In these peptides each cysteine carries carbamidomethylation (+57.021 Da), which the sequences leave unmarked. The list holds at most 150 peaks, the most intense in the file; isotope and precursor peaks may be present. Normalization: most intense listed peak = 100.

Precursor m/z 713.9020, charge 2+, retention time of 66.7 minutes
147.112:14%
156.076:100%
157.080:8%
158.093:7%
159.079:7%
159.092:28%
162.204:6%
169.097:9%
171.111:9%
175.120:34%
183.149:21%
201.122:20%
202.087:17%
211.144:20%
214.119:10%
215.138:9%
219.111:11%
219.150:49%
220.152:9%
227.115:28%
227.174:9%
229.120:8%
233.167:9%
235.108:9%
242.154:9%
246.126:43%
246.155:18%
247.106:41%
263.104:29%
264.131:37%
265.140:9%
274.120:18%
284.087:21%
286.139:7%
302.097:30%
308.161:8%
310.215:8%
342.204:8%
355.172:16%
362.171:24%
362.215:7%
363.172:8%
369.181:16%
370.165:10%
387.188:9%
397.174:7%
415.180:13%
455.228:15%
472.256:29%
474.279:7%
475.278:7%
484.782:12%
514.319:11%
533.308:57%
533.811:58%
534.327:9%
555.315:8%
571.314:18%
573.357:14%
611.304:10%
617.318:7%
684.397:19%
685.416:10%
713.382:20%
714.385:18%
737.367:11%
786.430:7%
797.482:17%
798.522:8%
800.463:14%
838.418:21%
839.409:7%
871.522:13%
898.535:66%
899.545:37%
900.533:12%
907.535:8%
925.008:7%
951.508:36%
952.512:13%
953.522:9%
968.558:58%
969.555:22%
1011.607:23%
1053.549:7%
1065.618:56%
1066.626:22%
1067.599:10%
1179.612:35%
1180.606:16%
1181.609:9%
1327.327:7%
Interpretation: FDVPPANLVLWR
Match probability: 90%
Not ruled out: EGDLITLLVPEAR selected as M+1 5%
More than one sequence is compatible with the scan.
Error: +8.8 ppm
Intensity explained: 27%
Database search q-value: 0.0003
Protein: Ciliary microtubule inner protein 3 (CIMIP3, X6R8D5)
Position in protein: 100-111
Organism: Homo sapiens
Annotated peaks, assuming the first:
mz,ion
175.120,y1
474.279,y3
573.357,y4
800.463,y6
871.522,y7
968.558,y8
484.782,y8^2
1065.618,y9
533.308,y9^2
263.104,b2
362.171,b3
158.093,y1-NH3
235.108,a2
159.092,immonium W
363.172,b3 isotope
533.811,y9^2 isotope
969.555,y8 isotope
1066.626,y9 isotope

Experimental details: The material is from Homo sapiens. The study compares the proteome of whole ejaculate with the proteomes of seminal plasma and spermatozoa separated from the same ejaculate. The aim is to judge whether ejaculate can serve as a simple specimen for protein markers of male fertility. Semen came from three healthy normozoospermic fertile donors; each fraction was measured by label-free shotgun proteomics with technical replicate injections. Sample details: material: spermatozoa; clinical group: healthy normozoospermic fertile. Proteins were proteolysed with trypsin. Which instrument? Q Exactive HF.